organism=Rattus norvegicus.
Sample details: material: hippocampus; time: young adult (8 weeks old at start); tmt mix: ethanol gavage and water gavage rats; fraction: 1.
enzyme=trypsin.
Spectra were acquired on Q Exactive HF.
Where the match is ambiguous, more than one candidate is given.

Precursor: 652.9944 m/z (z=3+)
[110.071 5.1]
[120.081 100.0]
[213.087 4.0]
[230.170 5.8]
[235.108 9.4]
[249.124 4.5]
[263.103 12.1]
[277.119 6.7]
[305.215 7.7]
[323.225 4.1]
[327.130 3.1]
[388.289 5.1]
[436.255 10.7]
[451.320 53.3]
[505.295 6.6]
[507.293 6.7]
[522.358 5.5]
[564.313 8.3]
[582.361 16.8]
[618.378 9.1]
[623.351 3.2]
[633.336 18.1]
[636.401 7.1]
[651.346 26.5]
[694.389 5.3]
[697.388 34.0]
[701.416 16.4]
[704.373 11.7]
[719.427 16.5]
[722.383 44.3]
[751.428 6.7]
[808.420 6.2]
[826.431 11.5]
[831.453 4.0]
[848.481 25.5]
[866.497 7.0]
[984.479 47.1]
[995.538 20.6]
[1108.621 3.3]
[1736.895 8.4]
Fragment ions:
* 451.320 = y(1) +K[+304.2071]
* 582.361 = y(2) +M
* 697.388 = y(3) +N[+0.9840]
* 826.431 = y(4) +E
* 436.255 = b(1) +[+304.2071]-M
* 507.293 = b(2) +A
* 564.313 = b(3) +G
* 651.346 = b(4) +S
* 722.383 = b(5) +A
* 984.479 = b(7) +FD
* 808.420 = y(4)-H2O
* 633.336 = b(4)-H2O
* 704.373 = b(5)-H2O
* 623.351 = a(4)
* 694.389 = a(5)
* 235.108 = int FD-CO
* 249.124 = int FE-CO
* 263.103 = int FD
* 277.119 = int FE
* 120.081 = imm(F)
* 305.215 = cleaved tag
ID: [+304.2071]-MAGSAFDFEN[+0.9840]MK[+304.2071]
ID confidence: 0.99
Theoretical neutral mass: 1955.9618 Da | Error: -0.2 ppm | Share of listed intensity explained: 73% | Backbone bonds with an ion: 10 of 11 | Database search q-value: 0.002